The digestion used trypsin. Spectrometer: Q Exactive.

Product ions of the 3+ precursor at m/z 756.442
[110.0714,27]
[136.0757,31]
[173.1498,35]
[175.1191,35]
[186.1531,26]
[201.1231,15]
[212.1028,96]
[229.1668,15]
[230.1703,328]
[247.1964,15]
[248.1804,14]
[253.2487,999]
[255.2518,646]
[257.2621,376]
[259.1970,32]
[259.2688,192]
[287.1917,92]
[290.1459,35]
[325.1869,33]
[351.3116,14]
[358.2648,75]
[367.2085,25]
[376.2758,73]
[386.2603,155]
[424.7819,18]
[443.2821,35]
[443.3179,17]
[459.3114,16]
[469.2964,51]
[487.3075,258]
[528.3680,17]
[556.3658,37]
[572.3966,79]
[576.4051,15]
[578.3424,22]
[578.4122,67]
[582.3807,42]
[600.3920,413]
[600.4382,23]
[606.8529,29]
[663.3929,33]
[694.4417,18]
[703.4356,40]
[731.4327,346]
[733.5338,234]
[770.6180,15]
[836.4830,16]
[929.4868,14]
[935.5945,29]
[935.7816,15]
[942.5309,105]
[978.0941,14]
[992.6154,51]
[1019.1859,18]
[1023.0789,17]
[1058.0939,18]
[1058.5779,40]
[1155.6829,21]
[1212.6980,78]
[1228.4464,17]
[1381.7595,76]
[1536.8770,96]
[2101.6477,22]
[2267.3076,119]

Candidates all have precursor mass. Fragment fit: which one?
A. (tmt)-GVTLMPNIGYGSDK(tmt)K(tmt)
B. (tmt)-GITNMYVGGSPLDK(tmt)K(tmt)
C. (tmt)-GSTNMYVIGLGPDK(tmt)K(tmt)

(tmt)-GVTLMPNIGYGSDK(tmt)K(tmt), candidate A. Number of matched b and y ions: 17 for A, 4 for B and 4 for C.

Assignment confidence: high
Peak annotations: 376.2758 -> y1, 733.5338 -> y2, 424.7819 -> y3^2, 935.5945 -> y4, 992.6154 -> y5, 1155.6829 -> y6, 578.3424 -> y6^2, 1212.6980 -> y7, 606.8529 -> y7^2, 663.3929 -> y8^2, 1536.8770 -> y10, 287.1917 -> b1, 386.2603 -> b2, 487.3075 -> b3, 600.3920 -> b4, 731.4327 -> b5, 942.5309 -> b7, 469.2964 -> b3-H2O, 582.3807 -> b4-H2O, 259.1970 -> a1, 358.2648 -> a2, 459.3114 -> a3, 572.3966 -> a4, 703.4356 -> a5, 2267.3076 -> parent, 325.1869 -> int PNI, 136.0757 -> imm(Y), 230.1703 -> intact tag